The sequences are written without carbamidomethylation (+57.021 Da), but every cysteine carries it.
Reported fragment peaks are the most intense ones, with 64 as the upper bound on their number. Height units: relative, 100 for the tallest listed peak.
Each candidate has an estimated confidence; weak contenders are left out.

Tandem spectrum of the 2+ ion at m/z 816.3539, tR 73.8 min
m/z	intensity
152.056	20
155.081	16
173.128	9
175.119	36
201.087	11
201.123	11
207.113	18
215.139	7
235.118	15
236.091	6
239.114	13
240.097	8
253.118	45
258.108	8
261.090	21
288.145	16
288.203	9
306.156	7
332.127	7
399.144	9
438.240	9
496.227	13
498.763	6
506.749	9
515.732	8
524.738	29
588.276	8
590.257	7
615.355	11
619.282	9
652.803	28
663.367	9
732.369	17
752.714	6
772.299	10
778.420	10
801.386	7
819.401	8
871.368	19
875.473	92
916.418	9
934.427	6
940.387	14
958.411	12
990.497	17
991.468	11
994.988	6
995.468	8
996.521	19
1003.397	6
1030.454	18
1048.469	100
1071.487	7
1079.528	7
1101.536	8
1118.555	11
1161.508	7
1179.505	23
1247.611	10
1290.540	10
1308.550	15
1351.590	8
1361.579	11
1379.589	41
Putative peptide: HPAPSELSDGGMEAYA
Estimated confidence: firm, 99%
Alternative assignments: n/a
PTMs: none
Molecular formula: C69H102N18O26S
Matched intensity: 49%
Protein: Acetyltransferase, GNAT family (SPO3247, Q5LNF8)
Species: Ruegeria pomeroyi
Precursor neutral mass: 1630.693 Da
Residues whose order the peaks leave open: H1-P2, P4-E6, Y15-A16
Fragment annotation:
152.056	20	none
155.081	16	none
173.128	9	int. LS-CO
175.119	36	none
201.087	11	int. EA
201.123	11	int. LS
207.113	18	none
215.139	7	none
235.118	15	b2
236.091	6	none
239.114	13	none
240.097	8	none
253.118	45	y2
258.108	8	none
261.090	21	int. ME
288.145	16	b3-H2O
288.203	9	none
306.156	7	b3
332.127	7	int. MEA
399.144	9	none
438.240	9	none
496.227	13	b10^2
498.763	6	none
506.749	9	none
515.732	8	b11-H2O^2
524.738	29	b11^2
588.276	8	none
590.257	7	b12^2
615.355	11	none
619.282	9	b6
652.803	28	none
663.367	9	none
732.369	17	b7
752.714	6	none
772.299	10	none
778.420	10	none
801.386	7	b8-H2O
819.401	8	b8
871.368	19	none
875.473	92	none
916.418	9	b9-H2O
934.427	6	b9
940.387	14	none
958.411	12	none
990.497	17	none
991.468	11	none
994.988	6	none
995.468	8	none
996.521	19	none
1003.397	6	none
1030.454	18	b11-H2O
1048.469	100	b11
1071.487	7	none
1079.528	7	none
1101.536	8	none
1118.555	11	none
1161.508	7	b12-H2O
1179.505	23	b12
1247.611	10	none
1290.540	10	b13-H2O
1308.550	15	b13
1351.590	8	a14
1361.579	11	b14-H2O
1379.589	41	b14
Further peaks fit a co-eluting peptide: THCQTSGVSLQEQDPYNNVIR, 3+, precursor 816.05. Ions: y1 at 175.119 | b2 at 239.114 | y2 at 288.203 | b3 at 399.144 | y5 at 615.355 | b7 at 772.299 | y6 at 778.420 | b8 at 871.368 | y7 at 875.473 | b9 at 958.411 | y8 at 990.497 | b10 at 1071.487 | y9 at 1118.555

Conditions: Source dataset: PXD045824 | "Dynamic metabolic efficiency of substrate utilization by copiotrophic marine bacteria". Species listed for the study: Alteromonas macleodii and Ruegeria pomeroyi DSS-3. Conditions of this sample: strain: DSS-3; material: cells; medium: glucose + acetate. Protein digestion was performed with trypsin. Instrument for these spectra: Orbitrap Fusion.